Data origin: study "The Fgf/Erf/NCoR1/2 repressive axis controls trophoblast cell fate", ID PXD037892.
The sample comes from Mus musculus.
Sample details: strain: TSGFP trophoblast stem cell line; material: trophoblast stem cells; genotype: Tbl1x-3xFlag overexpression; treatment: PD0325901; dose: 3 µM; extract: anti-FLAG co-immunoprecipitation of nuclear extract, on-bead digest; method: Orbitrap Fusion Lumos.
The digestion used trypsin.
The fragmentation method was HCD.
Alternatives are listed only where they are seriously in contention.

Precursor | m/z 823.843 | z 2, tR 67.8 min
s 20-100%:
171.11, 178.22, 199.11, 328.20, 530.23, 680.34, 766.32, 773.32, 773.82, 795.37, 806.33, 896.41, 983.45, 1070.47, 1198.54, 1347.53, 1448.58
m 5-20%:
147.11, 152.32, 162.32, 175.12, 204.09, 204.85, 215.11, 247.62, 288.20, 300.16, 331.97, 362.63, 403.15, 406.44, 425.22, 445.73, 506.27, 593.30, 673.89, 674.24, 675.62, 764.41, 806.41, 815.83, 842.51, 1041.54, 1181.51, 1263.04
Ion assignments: a2 at 171.11, y1 at 175.12, b2 at 199.11, b3 at 300.16, y4 at 506.27, y5 at 593.30, y6 at 680.34, y14^2+ at 773.32, y14^2+ isotope at 773.82, y7 at 795.37, y8 at 896.41, y9 at 983.45, y10 at 1070.47, y11-17 at 1181.51, y11 at 1198.54, y12 at 1347.53, y13 at 1448.58
Peptide: TPTC(mmts)QSSTDSSPYAR
How sure: 99%
PTMs: methylthio (MMTS) blocking on C4 | Calculated monoisotopic mass: 1645.6712 Da | Share of listed intensity explained: 56% | Cleavages seen: 12 of 14 | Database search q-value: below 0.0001 | Source protein: Kinesin-like protein KIF20A (Kif20a, P97329) | Protein positions: 855-869 | Species: Mus musculus | Residues whose order the peaks leave open: P12-A14